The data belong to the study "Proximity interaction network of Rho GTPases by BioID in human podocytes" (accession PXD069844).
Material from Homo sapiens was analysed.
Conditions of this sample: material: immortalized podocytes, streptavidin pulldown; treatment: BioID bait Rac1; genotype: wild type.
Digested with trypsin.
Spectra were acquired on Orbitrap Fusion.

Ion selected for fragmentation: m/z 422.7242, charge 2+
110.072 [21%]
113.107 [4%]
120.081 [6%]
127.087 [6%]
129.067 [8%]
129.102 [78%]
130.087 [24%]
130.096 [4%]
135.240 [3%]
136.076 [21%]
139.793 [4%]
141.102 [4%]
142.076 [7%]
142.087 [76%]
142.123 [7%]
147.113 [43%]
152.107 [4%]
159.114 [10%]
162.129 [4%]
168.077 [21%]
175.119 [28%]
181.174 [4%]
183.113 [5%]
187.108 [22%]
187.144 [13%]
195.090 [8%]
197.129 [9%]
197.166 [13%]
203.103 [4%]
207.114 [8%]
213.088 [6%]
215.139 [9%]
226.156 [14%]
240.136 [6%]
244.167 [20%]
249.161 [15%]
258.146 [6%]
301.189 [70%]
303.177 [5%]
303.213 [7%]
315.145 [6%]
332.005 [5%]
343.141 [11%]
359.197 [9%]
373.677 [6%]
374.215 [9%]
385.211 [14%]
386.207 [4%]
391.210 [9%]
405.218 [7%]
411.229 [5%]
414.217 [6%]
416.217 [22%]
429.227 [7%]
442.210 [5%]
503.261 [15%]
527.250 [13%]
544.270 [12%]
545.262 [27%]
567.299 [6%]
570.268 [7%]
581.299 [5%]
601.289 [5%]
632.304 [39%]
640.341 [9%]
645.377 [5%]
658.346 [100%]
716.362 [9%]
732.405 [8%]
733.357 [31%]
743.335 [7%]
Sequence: K[+58.0055]LEDGPK (confidence 75%)
What each peak is: 147.113 = y1 | 244.167 = y2 | 301.189 = y3 | 416.217 = y4 | 545.262 = y5 | 658.346 = y6 | 544.270 = b4 | 601.289 = b5 | 129.102 = y1-H2O | 130.087 = y1-NH3 | 226.156 = y2-H2O | 527.250 = y5-H2O | 640.341 = y6-H2O | 411.229 = b3-H2O | 159.114 = a1 | 414.217 = parent-NH3++